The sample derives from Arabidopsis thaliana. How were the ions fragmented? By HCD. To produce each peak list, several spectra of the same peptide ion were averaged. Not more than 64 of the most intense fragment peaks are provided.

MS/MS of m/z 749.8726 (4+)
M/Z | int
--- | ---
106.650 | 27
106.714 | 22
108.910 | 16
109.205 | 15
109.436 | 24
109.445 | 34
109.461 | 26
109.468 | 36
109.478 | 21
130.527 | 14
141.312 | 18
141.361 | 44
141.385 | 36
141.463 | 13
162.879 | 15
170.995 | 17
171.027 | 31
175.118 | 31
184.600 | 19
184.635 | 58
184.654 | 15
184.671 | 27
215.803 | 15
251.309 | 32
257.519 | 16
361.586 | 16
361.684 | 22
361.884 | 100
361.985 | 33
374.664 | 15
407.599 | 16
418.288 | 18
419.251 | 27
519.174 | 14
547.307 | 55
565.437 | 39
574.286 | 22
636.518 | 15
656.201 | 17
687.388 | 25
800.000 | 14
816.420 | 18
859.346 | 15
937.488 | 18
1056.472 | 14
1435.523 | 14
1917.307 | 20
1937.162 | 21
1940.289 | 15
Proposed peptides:
- (+304.21)-NQIYGGLGPTDVC(+57.02)TSANQELAADAAR | 90%
Organism: Arabidopsis thaliana
Interpreted peaks: 175.118 y1+ | 419.251 b1+ | 547.307 b2+ | 574.286 y6+ | 687.388 y7+ | 816.420 y8+ | 937.488 b6+